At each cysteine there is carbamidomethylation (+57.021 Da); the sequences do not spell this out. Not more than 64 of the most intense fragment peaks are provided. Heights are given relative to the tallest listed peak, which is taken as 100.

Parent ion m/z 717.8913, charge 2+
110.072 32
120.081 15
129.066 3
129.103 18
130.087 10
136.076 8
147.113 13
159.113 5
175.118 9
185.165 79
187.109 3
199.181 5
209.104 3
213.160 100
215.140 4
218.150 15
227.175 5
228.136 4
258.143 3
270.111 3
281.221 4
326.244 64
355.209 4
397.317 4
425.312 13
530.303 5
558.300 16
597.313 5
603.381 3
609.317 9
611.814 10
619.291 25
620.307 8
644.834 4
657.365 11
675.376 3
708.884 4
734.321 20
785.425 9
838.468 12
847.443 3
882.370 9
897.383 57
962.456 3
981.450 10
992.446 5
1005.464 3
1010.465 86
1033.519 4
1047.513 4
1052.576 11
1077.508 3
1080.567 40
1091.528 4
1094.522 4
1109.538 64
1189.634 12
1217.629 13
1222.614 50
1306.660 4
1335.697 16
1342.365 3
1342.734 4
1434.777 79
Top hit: VLLVLYDGGQHAK with a sodium ion in place of a proton (+21.982 Da) (unlocalised) 90%
Precursor neutral mass: 1433.768 Da
Peak identities:
  147.113 y_1
  218.150 y_2
  355.209 y_3
  597.313 y_6
  734.321 y_7
  897.383 y_8
  1010.465 y_9
  1109.538 y_10
  1222.614 y_11
  611.814 y_11 2+
  1335.697 y_12
  213.160 b_2
  326.244 b_3
  425.312 b_4
  838.468 b_7
  1080.567 b_10
  1217.629 b_11
  609.317 b_11 2+
  644.834 b_12 2+
  129.103 y_1-H2O
  130.087 y_1-NH3
  1091.528 y_10-H2O
  185.165 a_2
  397.317 a_4
  1052.576 a_10
  1189.634 a_11
  708.884 parent-H2O 2+
  1434.777 parent
  199.181 internal LL-CO
  209.104 internal HA
  227.175 internal LL
  110.072 imm(H)
  136.076 imm(Y)

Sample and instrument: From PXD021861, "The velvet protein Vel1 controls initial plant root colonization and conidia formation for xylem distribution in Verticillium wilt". The sample was taken from Verticillium dahliae JR2. Enzymatic digestion was performed using trypsin. Which instrument? Q Exactive HF. Where isotope peaks gave a fragment's charge, it was converted to its singly charged m/z.